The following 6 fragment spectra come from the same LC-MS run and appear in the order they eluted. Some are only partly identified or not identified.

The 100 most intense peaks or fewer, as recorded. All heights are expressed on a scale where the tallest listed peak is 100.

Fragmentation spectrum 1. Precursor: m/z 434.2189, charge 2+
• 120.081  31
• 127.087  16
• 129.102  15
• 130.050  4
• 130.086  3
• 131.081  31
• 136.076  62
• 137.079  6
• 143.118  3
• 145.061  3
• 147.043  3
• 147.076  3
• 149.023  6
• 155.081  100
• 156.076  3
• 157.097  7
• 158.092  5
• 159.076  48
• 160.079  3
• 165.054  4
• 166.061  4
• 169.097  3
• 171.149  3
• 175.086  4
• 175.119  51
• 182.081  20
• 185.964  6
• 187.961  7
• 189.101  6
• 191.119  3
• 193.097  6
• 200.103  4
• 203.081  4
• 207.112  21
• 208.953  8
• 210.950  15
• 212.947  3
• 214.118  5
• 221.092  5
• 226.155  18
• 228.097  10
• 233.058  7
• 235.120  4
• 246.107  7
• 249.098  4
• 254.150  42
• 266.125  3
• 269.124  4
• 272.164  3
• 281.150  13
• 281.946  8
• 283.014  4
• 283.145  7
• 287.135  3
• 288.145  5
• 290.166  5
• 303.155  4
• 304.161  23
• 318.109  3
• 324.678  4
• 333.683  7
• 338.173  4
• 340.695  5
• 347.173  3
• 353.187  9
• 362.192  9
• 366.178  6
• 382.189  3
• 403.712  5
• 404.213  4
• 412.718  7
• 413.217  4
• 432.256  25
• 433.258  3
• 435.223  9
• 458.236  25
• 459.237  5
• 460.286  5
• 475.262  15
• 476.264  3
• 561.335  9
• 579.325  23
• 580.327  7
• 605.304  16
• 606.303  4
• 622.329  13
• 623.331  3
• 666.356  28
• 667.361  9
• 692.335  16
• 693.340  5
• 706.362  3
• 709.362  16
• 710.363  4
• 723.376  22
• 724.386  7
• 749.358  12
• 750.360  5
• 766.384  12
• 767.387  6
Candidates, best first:
1) TGSFK[+43.0058]ER | fairly high, 90%
What each peak is: y1 +R (175.119); y2 +E (304.161); y3 +K[+43.0058] (475.262); y4 +F (622.329); y5 +S (709.362); y6 +G (766.384); b2 +TG (159.076); b3 +S (246.107); y1-NH3 (158.092); y2-NH3 (287.135); y3-NH3 (458.236); y4-NH3 (605.304); y4-NH3(2+) (303.155); y5-NH3 (692.335); y6-NH3 (749.358); b3-H2O (228.097); a2 (131.081); imm. F (120.081); b2 isotope (160.079); y3-NH3 isotope (459.237); y3 isotope (476.264); y4-NH3 isotope (606.303); y4 isotope (623.331); y5-NH3 isotope (693.340); y5 isotope (710.363); y6-NH3 isotope (750.360); y6 isotope (767.387)

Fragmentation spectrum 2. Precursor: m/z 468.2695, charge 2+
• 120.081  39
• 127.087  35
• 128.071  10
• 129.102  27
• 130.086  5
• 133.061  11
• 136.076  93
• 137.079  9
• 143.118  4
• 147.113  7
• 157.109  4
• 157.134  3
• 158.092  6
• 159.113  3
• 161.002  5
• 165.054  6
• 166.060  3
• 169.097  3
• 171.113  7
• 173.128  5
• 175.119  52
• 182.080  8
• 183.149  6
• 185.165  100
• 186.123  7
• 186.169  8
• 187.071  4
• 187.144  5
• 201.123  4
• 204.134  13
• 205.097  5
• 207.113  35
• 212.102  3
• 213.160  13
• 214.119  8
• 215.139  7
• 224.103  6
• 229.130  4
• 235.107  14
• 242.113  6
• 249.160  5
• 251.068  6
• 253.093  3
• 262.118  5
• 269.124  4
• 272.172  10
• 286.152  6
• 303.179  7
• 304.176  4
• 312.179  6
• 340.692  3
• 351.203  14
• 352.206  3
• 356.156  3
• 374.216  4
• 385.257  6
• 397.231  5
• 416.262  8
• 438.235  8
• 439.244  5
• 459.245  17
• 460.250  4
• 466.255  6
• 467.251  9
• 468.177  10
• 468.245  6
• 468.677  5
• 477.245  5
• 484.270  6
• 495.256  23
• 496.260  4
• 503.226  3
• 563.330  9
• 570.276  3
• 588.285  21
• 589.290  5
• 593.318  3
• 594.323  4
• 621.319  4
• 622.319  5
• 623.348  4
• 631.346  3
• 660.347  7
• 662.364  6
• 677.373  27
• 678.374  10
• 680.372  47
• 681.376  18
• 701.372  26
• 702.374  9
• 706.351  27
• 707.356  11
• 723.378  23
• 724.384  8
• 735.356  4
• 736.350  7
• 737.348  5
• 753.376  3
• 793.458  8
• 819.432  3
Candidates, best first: no confident match

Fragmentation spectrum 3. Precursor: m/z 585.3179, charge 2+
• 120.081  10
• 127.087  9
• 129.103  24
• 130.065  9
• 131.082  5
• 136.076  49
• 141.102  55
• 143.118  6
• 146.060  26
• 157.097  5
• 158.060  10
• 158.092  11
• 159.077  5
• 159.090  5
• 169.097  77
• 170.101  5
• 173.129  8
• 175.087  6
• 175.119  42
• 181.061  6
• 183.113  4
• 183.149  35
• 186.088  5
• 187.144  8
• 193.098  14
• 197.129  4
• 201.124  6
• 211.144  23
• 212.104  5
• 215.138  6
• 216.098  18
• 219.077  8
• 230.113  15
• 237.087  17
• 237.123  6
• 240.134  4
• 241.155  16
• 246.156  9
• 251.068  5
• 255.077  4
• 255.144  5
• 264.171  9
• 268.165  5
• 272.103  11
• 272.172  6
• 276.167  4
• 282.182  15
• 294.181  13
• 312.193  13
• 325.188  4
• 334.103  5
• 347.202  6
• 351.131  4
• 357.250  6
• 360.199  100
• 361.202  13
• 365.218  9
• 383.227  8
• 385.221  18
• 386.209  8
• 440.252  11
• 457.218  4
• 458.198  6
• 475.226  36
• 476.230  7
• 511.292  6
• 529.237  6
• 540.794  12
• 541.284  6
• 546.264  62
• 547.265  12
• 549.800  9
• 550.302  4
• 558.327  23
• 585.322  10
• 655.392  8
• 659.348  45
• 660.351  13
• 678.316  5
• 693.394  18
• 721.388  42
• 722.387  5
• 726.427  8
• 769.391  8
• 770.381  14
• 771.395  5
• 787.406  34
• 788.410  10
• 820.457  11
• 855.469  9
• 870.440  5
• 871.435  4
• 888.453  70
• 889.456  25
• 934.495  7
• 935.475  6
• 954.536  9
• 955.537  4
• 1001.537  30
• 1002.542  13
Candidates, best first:
1) APLTQIAN[+0.9840]NAR | high, 98%
What each peak is: y1 +R (175.119); y2 +A (246.156); y3 +N (360.199); y4 +N[+0.9840] (475.226); y5 +A (546.264); y6 +I (659.348); y7 +Q (787.406); y8 +T (888.453); y9 +L (1001.537); y10(2+) +P (549.800); b2 +AP (169.097); b3 +L (282.182); b4 +T (383.227); b5 +Q (511.292); y1-NH3 (158.092); y4-H2O (457.218); y4-NH3 (458.198); y5-NH3 (529.237); y7-NH3 (770.381); y8-H2O (870.440); y10-H2O(2+) (540.794); y10-NH3(2+) (541.284); b3-H2O (264.171); b4-H2O (365.218); a2 (141.102); prec(2+) (585.322); internal PL-CO (183.149); internal NA (186.088); internal LT-CO (187.144); internal LT-H2O (197.129); internal PL (211.144); internal TQ-H2O (212.104); internal LT (215.138); internal TQ (230.113); internal PLT-H2O (294.181); internal PLT (312.193); internal PLTQ (440.252); b2 isotope (170.101); y3 isotope (361.202); y4 isotope (476.230); y5 isotope (547.265); y10(2+) isotope (550.302); y6 isotope (660.351); y7 isotope (788.410); y8 isotope (889.456); y9 isotope (1002.542)

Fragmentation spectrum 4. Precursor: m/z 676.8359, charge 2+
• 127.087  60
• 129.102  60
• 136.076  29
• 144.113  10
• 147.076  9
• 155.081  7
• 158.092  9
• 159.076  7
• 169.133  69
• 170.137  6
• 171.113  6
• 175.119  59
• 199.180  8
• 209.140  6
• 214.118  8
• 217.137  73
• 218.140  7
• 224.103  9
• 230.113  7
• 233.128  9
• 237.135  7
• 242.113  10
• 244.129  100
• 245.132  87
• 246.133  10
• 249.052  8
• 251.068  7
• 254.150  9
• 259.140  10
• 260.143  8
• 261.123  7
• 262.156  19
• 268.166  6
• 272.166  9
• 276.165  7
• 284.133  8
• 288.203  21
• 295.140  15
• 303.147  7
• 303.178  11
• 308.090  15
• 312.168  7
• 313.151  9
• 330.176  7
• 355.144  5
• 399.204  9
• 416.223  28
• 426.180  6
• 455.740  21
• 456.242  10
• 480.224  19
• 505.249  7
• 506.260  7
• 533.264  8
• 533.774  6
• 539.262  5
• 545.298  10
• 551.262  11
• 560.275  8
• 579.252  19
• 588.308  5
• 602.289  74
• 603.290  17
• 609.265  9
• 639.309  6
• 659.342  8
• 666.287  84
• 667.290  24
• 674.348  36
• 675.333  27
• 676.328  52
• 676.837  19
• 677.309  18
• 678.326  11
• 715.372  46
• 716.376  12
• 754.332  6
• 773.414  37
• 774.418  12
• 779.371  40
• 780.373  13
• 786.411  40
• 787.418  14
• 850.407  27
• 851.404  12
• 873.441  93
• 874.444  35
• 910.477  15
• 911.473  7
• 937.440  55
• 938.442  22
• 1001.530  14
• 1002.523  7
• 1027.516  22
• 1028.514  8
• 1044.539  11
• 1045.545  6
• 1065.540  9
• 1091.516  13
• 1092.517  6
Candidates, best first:
1) LMK[+43.0058]SAIGEGM[+15.9949]TR | fairly high, 90%
What each peak is: y1 +R (175.119); y2 +T (276.165); y4 +GM[+15.9949] (480.224); y5 +E (609.265); y6 +G (666.287); y7 +I (779.371); y8 +A (850.407); y9 +S (937.440); b8 (873.441); b10(2+) +GM[+15.9949] (539.262); y1-NH3 (158.092); y2-NH3 (259.140); y4-CH4SO (416.223); y6-CH4SO (602.289); y7-CH4SO (715.372); y8-CH4SO (786.411); y10-CH4SO (1044.539); y10-NH3 (1091.516); b3-NH3 (399.204); a2 (217.137); prec(2+) (676.837); internal K[+43.0058]SA-H2O (312.168); internal K[+43.0058]SA (330.176); a2 isotope (218.140); y6-CH4SO isotope (603.290); y6 isotope (667.290); y7-CH4SO isotope (716.376); y7 isotope (780.373); y8-CH4SO isotope (787.418); y8 isotope (851.404); b8 isotope (874.444); y9 isotope (938.442); y10-CH4SO isotope (1045.545); y10-NH3 isotope (1092.517)

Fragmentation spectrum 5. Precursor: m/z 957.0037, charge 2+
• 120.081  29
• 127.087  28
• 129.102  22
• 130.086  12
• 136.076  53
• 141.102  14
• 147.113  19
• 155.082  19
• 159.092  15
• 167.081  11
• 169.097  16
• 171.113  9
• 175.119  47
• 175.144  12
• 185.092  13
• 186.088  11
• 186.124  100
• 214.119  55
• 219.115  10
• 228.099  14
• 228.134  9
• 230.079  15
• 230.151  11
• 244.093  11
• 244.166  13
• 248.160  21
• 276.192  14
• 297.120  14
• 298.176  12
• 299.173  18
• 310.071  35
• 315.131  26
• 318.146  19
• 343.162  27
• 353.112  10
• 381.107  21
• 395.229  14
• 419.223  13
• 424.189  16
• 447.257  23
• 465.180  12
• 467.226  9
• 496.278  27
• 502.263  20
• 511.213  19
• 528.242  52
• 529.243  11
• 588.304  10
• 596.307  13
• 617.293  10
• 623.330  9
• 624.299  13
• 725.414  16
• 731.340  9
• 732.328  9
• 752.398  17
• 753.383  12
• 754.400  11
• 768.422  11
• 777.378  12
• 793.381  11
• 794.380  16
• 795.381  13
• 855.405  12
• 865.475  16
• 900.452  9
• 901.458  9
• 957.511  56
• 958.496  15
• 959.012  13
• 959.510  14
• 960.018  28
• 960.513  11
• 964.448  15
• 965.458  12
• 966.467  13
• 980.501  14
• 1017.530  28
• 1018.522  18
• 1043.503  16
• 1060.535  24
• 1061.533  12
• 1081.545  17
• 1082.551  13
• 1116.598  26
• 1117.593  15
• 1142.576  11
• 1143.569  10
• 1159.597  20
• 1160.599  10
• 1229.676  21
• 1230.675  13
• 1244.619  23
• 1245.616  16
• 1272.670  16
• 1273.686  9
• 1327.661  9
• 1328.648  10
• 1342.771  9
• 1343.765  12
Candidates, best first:
1) NVENALLVYETK[+43.0058]TFTK | medium, 80%
What each peak is: y1 +K (147.113); y2 +T (248.160); y3 +F (395.229); y4 +T (496.278); y6 +TK[+43.0058] (768.422); y8 +YE (1060.535); y9 +V (1159.597); y10 +L (1272.670); b2 +NV (214.119); b3 +E (343.162); b5 +NA (528.242); b7 +LL (754.400); y1-H2O (129.102); y1-NH3 (130.086); y2-H2O (230.151); y8-NH3 (1043.503); y9-NH3 (1142.576); b5-NH3 (511.213); b6-NH3 (624.299); a2 (186.124); internal ENA-H2O (297.120); internal NAL (299.173); internal ENA (315.131); imm. F (120.081); imm. Y (136.076); b5 isotope (529.243); y8 isotope (1061.533); y9 isotope (1160.599)

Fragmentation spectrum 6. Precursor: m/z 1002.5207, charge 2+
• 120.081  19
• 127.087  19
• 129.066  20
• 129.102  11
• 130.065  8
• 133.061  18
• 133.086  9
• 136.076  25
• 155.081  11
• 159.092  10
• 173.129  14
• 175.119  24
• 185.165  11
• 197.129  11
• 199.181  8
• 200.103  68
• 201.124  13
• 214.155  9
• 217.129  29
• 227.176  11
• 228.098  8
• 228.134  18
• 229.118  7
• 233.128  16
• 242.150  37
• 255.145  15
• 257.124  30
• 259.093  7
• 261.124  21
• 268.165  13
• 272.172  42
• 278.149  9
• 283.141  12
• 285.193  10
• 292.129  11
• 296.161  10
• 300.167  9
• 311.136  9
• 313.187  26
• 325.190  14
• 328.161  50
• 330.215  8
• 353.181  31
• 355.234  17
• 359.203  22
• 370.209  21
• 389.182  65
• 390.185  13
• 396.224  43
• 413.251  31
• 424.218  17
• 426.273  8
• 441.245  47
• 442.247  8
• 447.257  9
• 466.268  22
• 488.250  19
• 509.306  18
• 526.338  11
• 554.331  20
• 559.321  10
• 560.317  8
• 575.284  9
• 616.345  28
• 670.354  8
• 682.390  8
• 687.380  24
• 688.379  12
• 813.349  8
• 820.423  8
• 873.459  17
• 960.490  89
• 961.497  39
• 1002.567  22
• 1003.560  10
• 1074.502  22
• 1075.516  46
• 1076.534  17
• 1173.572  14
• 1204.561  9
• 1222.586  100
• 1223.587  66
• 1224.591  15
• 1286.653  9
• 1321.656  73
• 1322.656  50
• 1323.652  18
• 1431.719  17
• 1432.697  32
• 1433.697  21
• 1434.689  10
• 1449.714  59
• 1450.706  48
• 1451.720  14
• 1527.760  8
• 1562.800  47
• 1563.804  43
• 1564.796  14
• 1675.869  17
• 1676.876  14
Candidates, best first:
1) AGAQLLQVFDSWAGSLSPR with an M+1 precursor | high, 99%
What each peak is: y1 +R (175.119); y2 +P (272.172); y3 +S (359.203); y5 +SL (559.321); y6 +G (616.345); y7 +A (687.380); y8 +W (873.459); y9 +S (960.490); y10 +D (1075.516); y11 +F (1222.586); y12 +V (1321.656); y13 +Q (1449.714); y14 +L (1562.800); y15 +L (1675.869); b2 +AG (129.066); b3 +A (200.103); b4 +Q (328.161); b5 +L (441.245); b6 +L (554.331); b7 +Q (682.390); y2-NH3 (255.145); y7-NH3 (670.354); y13-NH3 (1432.697); b4-NH3 (311.136); b5-NH3 (424.218); a4 (300.167); a5 (413.251); a6 (526.338); internal SL-CO (173.129); internal LL-CO (199.181); internal SL (201.124); internal QL-CO (214.155); internal LL (227.176); internal QV (228.134); internal QL (242.150); internal GAQ (257.124); internal AQL (313.187); internal QLL (355.234); internal GAQL (370.209); internal AQLL (426.273); imm. F (120.081); imm. W (159.092); b5 isotope (442.247); y7 isotope (688.379); y9 isotope (961.497); y11 isotope (1223.587); y11 2nd isotope (1224.591); y12 isotope (1322.656); y12 2nd isotope (1323.652); y13-NH3 isotope (1433.697); y13-NH3 2nd isotope (1434.689); y13 isotope (1450.706); y13 2nd isotope (1451.720); y14 isotope (1563.804); y14 2nd isotope (1564.796); y15 isotope (1676.876)

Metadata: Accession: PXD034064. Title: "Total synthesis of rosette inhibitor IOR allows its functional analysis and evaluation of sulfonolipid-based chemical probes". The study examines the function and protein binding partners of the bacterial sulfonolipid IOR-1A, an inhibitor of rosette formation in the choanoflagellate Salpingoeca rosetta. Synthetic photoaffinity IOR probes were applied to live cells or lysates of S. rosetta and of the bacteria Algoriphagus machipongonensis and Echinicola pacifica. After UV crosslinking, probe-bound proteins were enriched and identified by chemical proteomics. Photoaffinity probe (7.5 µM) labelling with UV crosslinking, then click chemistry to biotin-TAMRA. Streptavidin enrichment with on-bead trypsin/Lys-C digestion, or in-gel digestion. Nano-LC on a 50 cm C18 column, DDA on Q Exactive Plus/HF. Protein digestion was performed with trypsin.